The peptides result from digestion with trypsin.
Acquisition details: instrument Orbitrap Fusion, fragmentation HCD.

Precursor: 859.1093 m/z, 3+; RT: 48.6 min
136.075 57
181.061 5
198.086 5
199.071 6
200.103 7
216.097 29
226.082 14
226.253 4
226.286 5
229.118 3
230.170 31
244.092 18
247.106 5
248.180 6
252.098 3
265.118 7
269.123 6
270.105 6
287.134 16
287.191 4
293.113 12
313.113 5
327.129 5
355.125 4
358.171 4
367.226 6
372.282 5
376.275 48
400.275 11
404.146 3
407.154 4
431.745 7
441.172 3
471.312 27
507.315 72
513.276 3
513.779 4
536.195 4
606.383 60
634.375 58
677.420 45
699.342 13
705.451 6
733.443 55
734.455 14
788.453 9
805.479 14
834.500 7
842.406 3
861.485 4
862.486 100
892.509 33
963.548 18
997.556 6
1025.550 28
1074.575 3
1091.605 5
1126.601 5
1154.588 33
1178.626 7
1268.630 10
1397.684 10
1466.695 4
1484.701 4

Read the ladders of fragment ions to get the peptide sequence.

The precursor at m/z 859.1093, charge 3+, has a neutral mass of 2574.306 Da.

Start at 19.018 (water plus a proton) and follow the y series from the C-terminus:
y1 376.275: +357.257 = K(+229.16)
y2 507.315: +131.040 = M
y3 606.383: +99.068 = V
y4 677.420: +71.037 = A
y5 805.479: +128.059 = Q
y6 892.509: +87.030 = S
y7 963.548: +71.039 = A
y8 1091.605: +128.057 = Q
From the last y ion up to MH+: 1483.71 = a stretch that the mass alone does not identify

b series, N-terminal end first, starting from the mass of a proton (1.007):
b1 287.191: +286.184 = G with the terminal +229.16
b2 400.275: +113.084 = L/I
b3 471.312: +71.037 = A
b4 634.375: +163.063 = Y
b5 733.443: +99.068 = V
b6 862.486: +129.043 = E
b7 1025.550: +163.064 = Y
b8 1154.588: +129.038 = E
b9 1268.630: +114.042 = N
b10 1397.684: +129.054 = E
b11 1484.701: +87.017 = S

The peptide matched here is (+229.16)-GLAYVEYENESQASQAVMK(+229.16); its mass is calculated as 2574.304 Da. These steps cannot tell L from I.

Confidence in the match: confident
Peak labels:
376.275 y1
507.315 y2
606.383 y3
677.420 y4
805.479 y5
892.509 y6
963.548 y7
1091.605 y8
287.191 b1
400.275 b2
471.312 b3
634.375 b4
733.443 b5
862.486 b6
1025.550 b7
1154.588 b8
1268.630 b9
1397.684 b10
1484.701 b11
788.453 y5-NH3
1074.575 y8-NH3
1466.695 b11-H2O
372.282 a2
705.451 a5
997.556 a7
1126.601 a8
198.086 internal-SQ-H2O
200.103 internal-QA
216.097 internal-SQ
226.082 internal-EN-H2O
229.118 internal-VE
244.092 internal-EN
265.118 internal-EY-CO
269.123 internal-SQA-H2O
287.134 internal-SQA
293.113 internal-EY
358.171 internal-ASQA
407.154 internal-YEN
536.195 internal-EYEN
136.075 imm(Y)
230.170 intact tag